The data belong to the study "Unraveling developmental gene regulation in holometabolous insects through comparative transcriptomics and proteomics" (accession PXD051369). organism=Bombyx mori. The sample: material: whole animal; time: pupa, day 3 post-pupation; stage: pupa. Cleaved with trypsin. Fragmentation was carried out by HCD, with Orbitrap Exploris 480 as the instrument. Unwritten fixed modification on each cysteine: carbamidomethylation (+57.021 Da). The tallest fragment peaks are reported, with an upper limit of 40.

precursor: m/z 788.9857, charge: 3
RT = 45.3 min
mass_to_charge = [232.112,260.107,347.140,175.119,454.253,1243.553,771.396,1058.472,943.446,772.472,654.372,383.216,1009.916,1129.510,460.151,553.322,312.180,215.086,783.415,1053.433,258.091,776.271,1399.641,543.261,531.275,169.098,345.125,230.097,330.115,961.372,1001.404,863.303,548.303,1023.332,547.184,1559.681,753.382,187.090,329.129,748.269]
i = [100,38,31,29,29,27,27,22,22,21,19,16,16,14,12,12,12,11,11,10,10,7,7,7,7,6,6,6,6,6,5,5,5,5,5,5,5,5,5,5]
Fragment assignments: a2 at 232.112 | b2 at 260.107 | b3 at 347.140 | y1 at 175.119 | y4 at 454.253 | y11 at 1243.553 | y9 at 1058.472 | y8 at 943.446 | y6 at 654.372 | y3 at 383.216 | y18 2+ at 1009.916 | y10 at 1129.510 | internal-PCSD at 460.151 | y5 at 553.322 | y2 at 312.180 | y7 at 783.415 | y19 2+ at 1053.433 | internal-PC at 258.091 | y13 at 1399.641 | internal-SPC at 345.125 | internal-PC-CO at 230.097 | y18-NH3 2+ at 1001.404 | b9 at 1023.332 | y14 at 1559.681 | b3-H2O at 329.129
Ranked matches: {"CVSPCSDCGVNADCETVAAHR": 0.99}
Modifications: only the fixed ones | Formula: C90H145N31O36S4 | Explained intensity: 79% | Bonds covered: 16 of 20 | Source protein: Bm8 interacting protein 2d-4 (100500751, D5MTP5) | Protein's organism: Bombyx mori